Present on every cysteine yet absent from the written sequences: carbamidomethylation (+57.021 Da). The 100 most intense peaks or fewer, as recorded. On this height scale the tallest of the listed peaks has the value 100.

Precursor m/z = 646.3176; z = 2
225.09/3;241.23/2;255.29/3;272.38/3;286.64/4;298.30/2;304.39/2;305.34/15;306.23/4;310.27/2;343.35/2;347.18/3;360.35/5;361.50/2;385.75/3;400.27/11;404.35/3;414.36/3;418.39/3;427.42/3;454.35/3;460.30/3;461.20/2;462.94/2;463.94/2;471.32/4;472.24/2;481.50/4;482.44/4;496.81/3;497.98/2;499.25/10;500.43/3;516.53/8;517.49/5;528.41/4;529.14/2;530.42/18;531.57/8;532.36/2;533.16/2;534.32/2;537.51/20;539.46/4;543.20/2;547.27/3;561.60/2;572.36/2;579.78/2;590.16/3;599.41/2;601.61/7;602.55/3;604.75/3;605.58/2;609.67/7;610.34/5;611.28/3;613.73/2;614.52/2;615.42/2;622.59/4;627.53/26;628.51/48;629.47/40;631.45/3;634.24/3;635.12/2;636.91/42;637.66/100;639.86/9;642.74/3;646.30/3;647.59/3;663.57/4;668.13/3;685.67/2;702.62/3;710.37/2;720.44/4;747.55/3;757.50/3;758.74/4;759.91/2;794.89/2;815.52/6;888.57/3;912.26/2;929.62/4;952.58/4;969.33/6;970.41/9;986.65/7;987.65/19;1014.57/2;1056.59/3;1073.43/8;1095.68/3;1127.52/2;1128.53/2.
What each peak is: y(3) = 305.34, y(4) = 404.35, y(7) = 629.47, y(9) = 815.52, y(10) = 929.62, y(11) = 986.65, y(12)++ = 537.51, b(6) = 534.32, b(8) = 720.44, b(10) = 888.57, b(11) = 987.65, y(12)-NH3 = 1056.59, b(5)-NH3 = 460.30, precursor-H2O++ = 637.66
Best match: AFSGNGEGPAVGTK
How sure: high
Mods: none
Elemental formula: C55H86N16O20
Theoretical neutral mass: 1290.6204 Da
Error: +0.2 ppm
Intensity explained: 35%
Cleavages seen: 9 of 13
Measured neutral mass: 1290.621 Da
Order not shown by the fragments: A1-F2, P9-A10, G12-K14

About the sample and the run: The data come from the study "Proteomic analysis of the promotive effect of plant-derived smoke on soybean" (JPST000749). Sample details: organism: Glycine max (soybean). Cleavage enzyme: trypsin. Which instrument? LTQ Orbitrap. Low-resolution MS/MS; allow 0.5 m/z on fragment masses.